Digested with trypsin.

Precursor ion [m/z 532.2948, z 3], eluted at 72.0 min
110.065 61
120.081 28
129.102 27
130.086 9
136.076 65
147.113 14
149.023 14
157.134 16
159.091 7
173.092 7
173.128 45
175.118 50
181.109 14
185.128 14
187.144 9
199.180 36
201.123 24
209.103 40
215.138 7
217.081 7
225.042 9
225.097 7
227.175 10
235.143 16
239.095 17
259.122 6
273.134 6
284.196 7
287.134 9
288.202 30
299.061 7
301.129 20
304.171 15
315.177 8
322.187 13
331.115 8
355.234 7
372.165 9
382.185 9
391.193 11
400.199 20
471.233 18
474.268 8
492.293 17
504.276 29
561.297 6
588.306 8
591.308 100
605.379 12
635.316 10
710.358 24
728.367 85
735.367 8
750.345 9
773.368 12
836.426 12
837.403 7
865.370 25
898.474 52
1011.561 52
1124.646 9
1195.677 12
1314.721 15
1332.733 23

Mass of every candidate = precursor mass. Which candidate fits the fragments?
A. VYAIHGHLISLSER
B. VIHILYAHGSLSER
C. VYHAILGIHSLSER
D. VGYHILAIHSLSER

Option C, VYHAILGIHSLSER.

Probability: 0.99
Peak labels: Imm-Y at 136.076, internal-AI-CO at 157.134, internal-SL-CO at 173.128, y1 at 175.118, internal-HA-CO at 181.109, internal-AI at 185.128, internal-IL-CO at 199.180, internal-SL at 201.123, internal-HA at 209.103, internal-SE at 217.081, internal-HS at 225.097, internal-IL at 227.175, a2 at 235.143, internal-YH-CO at 273.134, internal-ILG at 284.196, y2-NH3 at 287.134, internal-YH at 301.129, internal-HAI at 322.187, internal-AILG at 355.234, internal-YHA at 372.165, b3-H2O at 382.185, y3 at 391.193, b3 at 400.199, b4 at 471.233, y4 at 504.276, y5 at 591.308, y6-H2O at 710.358, y6 at 728.367, y8 at 898.474, y9 at 1011.561, y10 at 1124.646, y11 at 1195.677, y12-H2O at 1314.721, y12 at 1332.733